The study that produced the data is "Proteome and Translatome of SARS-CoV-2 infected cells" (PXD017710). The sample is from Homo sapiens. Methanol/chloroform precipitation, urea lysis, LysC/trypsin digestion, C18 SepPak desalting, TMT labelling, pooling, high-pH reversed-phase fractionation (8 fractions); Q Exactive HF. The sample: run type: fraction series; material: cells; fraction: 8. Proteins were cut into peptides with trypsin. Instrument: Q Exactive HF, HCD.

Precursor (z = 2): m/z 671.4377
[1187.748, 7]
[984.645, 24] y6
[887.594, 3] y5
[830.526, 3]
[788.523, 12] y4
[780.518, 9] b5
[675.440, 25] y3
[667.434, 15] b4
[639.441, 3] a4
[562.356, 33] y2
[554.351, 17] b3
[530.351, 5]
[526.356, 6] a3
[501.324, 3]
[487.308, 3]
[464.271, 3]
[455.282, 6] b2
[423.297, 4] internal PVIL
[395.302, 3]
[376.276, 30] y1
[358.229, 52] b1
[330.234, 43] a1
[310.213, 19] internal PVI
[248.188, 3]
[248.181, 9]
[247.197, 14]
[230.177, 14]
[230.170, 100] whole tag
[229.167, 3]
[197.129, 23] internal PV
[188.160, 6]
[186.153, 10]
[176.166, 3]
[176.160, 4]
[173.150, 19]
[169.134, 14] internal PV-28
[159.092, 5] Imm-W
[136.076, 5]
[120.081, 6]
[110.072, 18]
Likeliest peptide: (tmt)-QPVILWK(tmt)
How sure: secure, 99%
Could also be: nothing close
Elemental formula: C60[13C]8H110N12[15N]2O13
Calculated monoisotopic mass: 1340.8586 Da
Precursor error: +1.7 ppm
Matched intensity: 76%
Protein match: General transcription factor 3C polypeptide 4 (GTF3C4, Q9UKN8)
Location: 358-364
Order not fixed by the main ion series: none